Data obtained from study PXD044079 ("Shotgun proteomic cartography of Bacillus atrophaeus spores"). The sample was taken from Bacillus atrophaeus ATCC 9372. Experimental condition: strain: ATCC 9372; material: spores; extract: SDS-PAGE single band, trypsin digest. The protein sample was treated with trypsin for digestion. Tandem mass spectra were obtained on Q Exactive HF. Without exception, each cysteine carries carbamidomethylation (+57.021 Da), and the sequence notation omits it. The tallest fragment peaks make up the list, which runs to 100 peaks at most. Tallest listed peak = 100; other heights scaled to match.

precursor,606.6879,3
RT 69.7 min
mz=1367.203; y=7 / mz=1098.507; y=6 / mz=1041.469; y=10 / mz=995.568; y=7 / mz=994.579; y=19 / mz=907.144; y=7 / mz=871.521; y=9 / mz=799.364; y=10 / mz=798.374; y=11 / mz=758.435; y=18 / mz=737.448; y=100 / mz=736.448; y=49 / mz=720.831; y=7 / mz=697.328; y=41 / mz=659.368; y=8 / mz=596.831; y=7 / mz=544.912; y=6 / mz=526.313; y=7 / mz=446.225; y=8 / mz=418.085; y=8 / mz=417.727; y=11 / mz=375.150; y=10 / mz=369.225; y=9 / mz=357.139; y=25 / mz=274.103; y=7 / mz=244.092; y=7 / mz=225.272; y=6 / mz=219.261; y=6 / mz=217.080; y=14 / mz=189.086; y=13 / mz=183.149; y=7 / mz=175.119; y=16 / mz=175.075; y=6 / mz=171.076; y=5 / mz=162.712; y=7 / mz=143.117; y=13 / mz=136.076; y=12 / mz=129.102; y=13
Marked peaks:
y6: 659.368
y7 +V: 758.435
y8 +I: 871.521
b7 2+: 417.727
y1-H2O: 129.102
Peptide matches:
#1 HKQLETPLIVDGVIQK - 90%
Monoisotopic mass: 1817.0411 Da; Precursor error: +0.4 ppm; Explained intensity: 11%; Protein: YrbG (BATR1942_11570, A0ABM5LZH8); Protein positions: 155-170; Neutral mass: 1817.042 Da; Residues whose order the peaks leave open: H1-P7, D11-K16